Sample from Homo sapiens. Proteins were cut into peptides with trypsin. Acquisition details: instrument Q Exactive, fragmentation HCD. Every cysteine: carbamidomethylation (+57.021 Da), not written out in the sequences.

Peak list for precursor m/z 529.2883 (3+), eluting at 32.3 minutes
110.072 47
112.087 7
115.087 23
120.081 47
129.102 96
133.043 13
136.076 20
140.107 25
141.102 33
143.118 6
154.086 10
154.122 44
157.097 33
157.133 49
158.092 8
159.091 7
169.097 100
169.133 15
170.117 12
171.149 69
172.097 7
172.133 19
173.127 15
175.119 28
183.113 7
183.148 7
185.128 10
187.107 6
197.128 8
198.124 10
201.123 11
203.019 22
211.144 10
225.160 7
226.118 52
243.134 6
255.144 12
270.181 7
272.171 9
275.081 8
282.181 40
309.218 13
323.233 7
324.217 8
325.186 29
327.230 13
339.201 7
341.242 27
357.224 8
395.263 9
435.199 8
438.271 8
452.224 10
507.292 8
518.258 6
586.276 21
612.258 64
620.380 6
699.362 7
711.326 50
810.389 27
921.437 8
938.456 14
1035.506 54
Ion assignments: 175.119 (y_1); 452.224 (y_3); 612.258 (y_4); 711.326 (y_5); 810.389 (y_6); 938.456 (y_7); 1035.506 (y_8); 518.258 (y_8 2+); 157.097 (b_2); 270.181 (b_3); 438.271 (b_5); 158.092 (y_1-NH3); 435.199 (y_3-NH3); 921.437 (y_7-NH3); 129.102 (a_2); 282.181 (internal LPA); 325.186 (internal PQV); 339.201 (internal LPQ); 395.263 (internal LPAL); 507.292 (internal PALPQ); 112.087 (immonium R-NH3); 133.043 (immonium C(cam)); 136.076 (immonium Y)
Match: GVLPALPQVVCNYR
Match confidence: 99%
Modified residues: only the fixed ones
Formula: C71H116N20O19S
Mass error: -1.0 ppm
Intensity explained: 40%
Backbone bonds with an ion: 10 of 13
Specificity: one end was not made by the enzyme
Stretches of unproven order: G1-V2, P4-A5, N12-Y13